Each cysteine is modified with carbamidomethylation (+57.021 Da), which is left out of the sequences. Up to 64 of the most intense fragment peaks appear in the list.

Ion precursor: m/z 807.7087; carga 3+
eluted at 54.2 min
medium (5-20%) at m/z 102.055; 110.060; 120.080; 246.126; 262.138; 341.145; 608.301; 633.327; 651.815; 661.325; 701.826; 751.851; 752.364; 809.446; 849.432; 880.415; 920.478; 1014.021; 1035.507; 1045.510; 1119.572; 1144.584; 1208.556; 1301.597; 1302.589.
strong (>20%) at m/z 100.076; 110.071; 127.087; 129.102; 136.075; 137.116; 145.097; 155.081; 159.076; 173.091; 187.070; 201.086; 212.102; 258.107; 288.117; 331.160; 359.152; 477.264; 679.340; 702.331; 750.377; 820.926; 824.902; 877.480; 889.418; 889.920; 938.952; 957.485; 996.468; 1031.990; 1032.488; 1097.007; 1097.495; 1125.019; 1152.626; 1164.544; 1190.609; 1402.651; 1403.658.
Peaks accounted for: y2 262.138, y4 477.264, y5 608.301, y6 679.340, y7 750.377, y8 849.432, y9 920.478, y10 1035.507, y11 1164.544, y12 1301.597, y13 1402.651, y13++ 701.826, y15++ 824.902, y16++ 889.418, y17++ 938.952, y18++ 996.468, y19++ 1031.990, y21++ 1125.019, b2 173.091, b4 359.152, y1-H2O 129.102, y6-H2O 661.325, y16-H2O++ 880.415, b2-H2O 155.081, b3-H2O 212.102, b4-H2O 341.145, a2 145.097, a4 331.160, internal TG 159.076, internal GE 187.070, internal EA 201.086, internal GEA 258.107, internal TGE 288.117, Imm-E 102.055, Imm-H 110.071, Imm-F 120.080, y13++ isotope 702.331, y16++ isotope 889.920, y19++ isotope 1032.488, y13 isotope 1403.658
Rank 1: ATGEADVEFVTHEDAVAAMSKDK
Confidence: 0.99
Lower-ranked matches: none
Mass error: -5.1 ppm | Intensity explained: 70% | Protein: Heterogeneous nuclear ribonucleoprotein H3 (HNRNPH3, P31942) | Position in protein: 233-255 | Order not fixed by the main ion series: A1-T2, G3-E4, F9-V10, S20-K21, D22-K23

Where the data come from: The specimen is from Homo sapiens. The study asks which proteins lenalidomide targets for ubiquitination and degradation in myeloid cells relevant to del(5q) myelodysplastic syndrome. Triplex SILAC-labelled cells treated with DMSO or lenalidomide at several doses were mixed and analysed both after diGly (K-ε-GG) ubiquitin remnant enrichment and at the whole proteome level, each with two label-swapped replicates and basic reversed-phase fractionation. Proteins were digested with trypsin. Fragmentation was carried out by HCD.